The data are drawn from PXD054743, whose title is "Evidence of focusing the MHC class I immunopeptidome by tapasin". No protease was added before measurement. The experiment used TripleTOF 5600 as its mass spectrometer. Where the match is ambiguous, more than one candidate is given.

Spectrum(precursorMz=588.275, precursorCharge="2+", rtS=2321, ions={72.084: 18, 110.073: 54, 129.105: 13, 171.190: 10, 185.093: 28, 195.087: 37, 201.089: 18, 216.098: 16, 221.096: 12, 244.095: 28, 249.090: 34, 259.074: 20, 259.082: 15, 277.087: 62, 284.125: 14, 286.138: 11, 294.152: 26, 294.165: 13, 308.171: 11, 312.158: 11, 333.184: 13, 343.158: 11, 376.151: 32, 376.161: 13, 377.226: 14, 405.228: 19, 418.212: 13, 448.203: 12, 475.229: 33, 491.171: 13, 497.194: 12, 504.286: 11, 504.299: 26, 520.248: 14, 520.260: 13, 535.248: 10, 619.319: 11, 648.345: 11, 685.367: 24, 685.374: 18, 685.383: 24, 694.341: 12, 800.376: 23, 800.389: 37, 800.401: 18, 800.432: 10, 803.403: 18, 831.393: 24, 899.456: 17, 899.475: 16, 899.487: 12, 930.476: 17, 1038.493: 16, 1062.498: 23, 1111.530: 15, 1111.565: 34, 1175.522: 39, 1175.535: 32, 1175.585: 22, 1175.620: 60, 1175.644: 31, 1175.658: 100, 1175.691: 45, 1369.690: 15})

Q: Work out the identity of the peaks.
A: 418.212 y3, 475.229 y4, 685.367 y6, 800.389 y7, 899.456 y8, 277.087 b2, 376.151 b3, 491.171 b4, 448.203 b8^2, 259.074 b2-18, 694.341 b7-64, 831.393 b8-64, 249.090 a2, 1175.535 precursor, 308.171 IGH internal, 110.073 imm. H

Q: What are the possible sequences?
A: M(+15.99)EVDPIGHVY [99%]

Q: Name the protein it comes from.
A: Melanoma-associated antigen 6 (MAGEA6, P43360), residues 167 to 176.

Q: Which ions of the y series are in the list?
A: y3, y4, y6, y7 and y8.